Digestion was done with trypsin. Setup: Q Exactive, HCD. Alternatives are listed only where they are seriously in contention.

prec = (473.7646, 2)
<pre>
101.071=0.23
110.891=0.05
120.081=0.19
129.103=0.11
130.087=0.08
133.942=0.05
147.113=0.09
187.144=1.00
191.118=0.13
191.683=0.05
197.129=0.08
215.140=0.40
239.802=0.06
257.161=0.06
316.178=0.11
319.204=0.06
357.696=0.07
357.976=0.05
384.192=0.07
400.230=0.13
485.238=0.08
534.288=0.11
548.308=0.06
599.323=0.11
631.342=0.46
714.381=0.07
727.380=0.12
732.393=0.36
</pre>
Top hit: TLTPSQATK
Estimated probability: 98%
Error: +1.6 ppm
Cleavages seen: 4 of 8
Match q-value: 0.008
Observed mass: 945.515 Da
Residues whose order the peaks leave open: T1-L2, S5-T8
Matched peaks: y1 at 147.113 | y5 at 534.288 | y6 at 631.342 | y6++ at 316.178 | y7 at 732.393 | b2 at 215.140 | y1-H2O at 129.103 | y1-NH3 at 130.087 | y7-H2O at 714.381 | y7-H2O++ at 357.696 | b2-H2O at 197.129 | a2 at 187.144 | int PSQA at 384.192 | int PSQAT at 485.238 | Q immonium at 101.071